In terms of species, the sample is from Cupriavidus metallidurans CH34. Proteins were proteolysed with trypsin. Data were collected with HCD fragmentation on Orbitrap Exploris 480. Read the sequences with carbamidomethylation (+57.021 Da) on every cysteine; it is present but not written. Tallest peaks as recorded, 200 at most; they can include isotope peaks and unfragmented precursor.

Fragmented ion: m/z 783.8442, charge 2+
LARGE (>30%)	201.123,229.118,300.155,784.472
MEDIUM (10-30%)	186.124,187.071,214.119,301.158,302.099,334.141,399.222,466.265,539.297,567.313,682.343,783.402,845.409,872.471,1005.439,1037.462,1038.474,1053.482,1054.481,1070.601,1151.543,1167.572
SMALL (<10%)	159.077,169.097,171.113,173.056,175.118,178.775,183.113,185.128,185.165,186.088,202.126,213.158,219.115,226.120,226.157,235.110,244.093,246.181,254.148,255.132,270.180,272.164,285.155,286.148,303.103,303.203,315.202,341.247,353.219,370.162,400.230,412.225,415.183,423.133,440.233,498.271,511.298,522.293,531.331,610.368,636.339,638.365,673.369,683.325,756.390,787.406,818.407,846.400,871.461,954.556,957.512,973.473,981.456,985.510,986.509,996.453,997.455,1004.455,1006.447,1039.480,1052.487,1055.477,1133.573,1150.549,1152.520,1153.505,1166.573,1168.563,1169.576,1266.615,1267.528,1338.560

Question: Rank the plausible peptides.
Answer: DIADFCYN[+0.9840]TYGVK
Probability: 0.99

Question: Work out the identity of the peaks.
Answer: a2+ (201.123), a2+ 13C (202.126), b2+ (229.118), y2+ (246.181), a3+ (272.164), b3+ (300.155), b3+ 13C (301.158), y3+ (303.203), int ADF (334.141), b4+ (415.183), int DFC (423.133), y4+ (466.265), y5+ (567.313), y6+ (682.343), y7+ (845.409), y8+ (1005.439), y8+ 13C (1006.447), y10+ (1267.528), y11+ (1338.560)

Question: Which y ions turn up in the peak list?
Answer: y2, y3, y4, y5, y6, y7, y8, y10 and y11.